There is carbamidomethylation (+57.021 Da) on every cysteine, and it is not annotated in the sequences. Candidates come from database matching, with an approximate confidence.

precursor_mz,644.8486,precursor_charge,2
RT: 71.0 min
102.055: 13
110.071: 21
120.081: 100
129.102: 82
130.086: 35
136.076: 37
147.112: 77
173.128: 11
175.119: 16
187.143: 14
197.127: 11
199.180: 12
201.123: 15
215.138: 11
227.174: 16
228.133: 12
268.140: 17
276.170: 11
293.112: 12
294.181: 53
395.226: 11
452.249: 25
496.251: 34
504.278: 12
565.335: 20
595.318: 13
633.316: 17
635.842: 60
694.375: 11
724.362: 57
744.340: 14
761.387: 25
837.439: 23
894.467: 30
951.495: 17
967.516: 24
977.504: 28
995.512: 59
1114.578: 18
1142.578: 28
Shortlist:
1. [Gln->pyro-Glu]-QRLDVELGTFK [near certain, 99%]
Chemical formula: C58H93N15O18; Intensity explained: 74%; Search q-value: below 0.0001
Labelled peaks: imm E = 102.055; imm F = 120.081; y1-H2O+ = 129.102; y1-NH3+ = 130.086; y1+ = 147.112; b2+ = 268.140; y2-H2O+ = 276.170; y2+ = 294.181; y3+ = 395.226; y4+ = 452.249; b4+ = 496.251; y5+ = 565.335; b5+ = 595.318; parent-H2O++ = 635.842; y6+ = 694.375; b6+ = 724.362; b7+ = 837.439; b8+ = 894.467; a9+ = 967.516; b9-H2O+ = 977.504; b9+ = 995.512; b10+ = 1142.578

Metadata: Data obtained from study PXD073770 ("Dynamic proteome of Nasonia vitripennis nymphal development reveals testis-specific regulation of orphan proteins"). Biological source: Nasonia vitripennis. Enzyme: trypsin. Source instrument: Q Exactive HF.